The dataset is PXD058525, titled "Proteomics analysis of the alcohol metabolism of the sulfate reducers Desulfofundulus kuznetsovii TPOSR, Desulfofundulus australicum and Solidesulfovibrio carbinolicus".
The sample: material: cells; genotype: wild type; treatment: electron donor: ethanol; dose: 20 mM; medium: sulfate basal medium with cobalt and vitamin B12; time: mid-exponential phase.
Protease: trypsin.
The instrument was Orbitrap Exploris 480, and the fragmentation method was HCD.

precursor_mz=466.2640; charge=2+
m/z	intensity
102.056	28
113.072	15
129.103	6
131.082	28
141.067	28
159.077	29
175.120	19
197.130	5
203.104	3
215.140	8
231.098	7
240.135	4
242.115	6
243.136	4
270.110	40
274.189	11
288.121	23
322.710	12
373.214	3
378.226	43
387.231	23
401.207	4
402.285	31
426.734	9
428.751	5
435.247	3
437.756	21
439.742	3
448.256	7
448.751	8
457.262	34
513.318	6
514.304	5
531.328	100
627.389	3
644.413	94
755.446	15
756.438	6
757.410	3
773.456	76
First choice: GTEIEKVR (90%)
Elemental formula: C39H70N12O14; Share of listed intensity explained: 91%; Source protein: Small ribosomal subunit protein uS3 (rpsC, A0A4P6HMI5); Protein positions: 80-87; Residues whose order the peaks leave open: none
Ions assigned: E immonium 102.056 | a2 131.082 | b2-H2O 141.067 | b2 159.077 | y1 175.120 | internal TE-CO 203.104 | internal EI-CO 215.140 | internal TE 231.098 | internal EI 243.136 | b3-H2O 270.110 | y2 274.189 | b3 288.121 | y5²⁺ 322.710 | y6-H2O²⁺ 378.226 | y6²⁺ 387.231 | b4 401.207 | y3 402.285 | y7-H2O²⁺ 428.751 | y7²⁺ 437.756 | parent-H2O²⁺ 457.262 | y4-H2O 513.318 | y4-NH3 514.304 | y4 531.328 | y5-NH3 627.389 | y5 644.413 | y6-H2O 755.446 | b7 757.410 | y6 773.456